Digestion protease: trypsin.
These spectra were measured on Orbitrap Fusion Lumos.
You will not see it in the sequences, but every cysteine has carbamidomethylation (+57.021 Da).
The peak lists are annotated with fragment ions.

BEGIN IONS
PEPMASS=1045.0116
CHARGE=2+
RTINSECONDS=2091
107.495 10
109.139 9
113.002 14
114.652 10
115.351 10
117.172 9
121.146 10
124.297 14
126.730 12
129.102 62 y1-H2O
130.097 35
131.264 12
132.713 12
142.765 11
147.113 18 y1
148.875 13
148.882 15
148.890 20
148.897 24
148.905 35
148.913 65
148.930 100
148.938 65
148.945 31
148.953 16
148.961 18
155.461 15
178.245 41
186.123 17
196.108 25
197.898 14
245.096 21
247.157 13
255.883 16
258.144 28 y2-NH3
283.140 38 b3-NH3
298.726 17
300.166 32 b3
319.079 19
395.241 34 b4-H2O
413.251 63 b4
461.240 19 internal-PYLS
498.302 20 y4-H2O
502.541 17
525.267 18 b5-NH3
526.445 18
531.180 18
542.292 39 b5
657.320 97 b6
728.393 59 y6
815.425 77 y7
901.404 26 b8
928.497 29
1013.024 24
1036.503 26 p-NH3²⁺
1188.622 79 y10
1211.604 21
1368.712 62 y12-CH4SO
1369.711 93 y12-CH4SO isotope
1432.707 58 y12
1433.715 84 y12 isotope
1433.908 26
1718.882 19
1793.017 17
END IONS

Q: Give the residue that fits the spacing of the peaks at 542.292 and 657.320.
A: The observed gap, 115.028, agrees with the residue mass of aspartate (D), 115.027.

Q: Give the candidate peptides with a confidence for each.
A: NGKLEDPM[+15.9949]PYLSPDQLQK, almost certain

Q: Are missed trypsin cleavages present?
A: No cut occurred after K3, so the count is 1.

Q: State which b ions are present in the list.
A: b3, b4, b5, b6 and b8.

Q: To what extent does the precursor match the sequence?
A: Theory gives m/z 1045.0172; the error is then -5.3 ppm.

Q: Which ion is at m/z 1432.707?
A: mz=1432.707; ion=y12; description=the last 12 residues (PMPYLSPDQLQK), charge 1+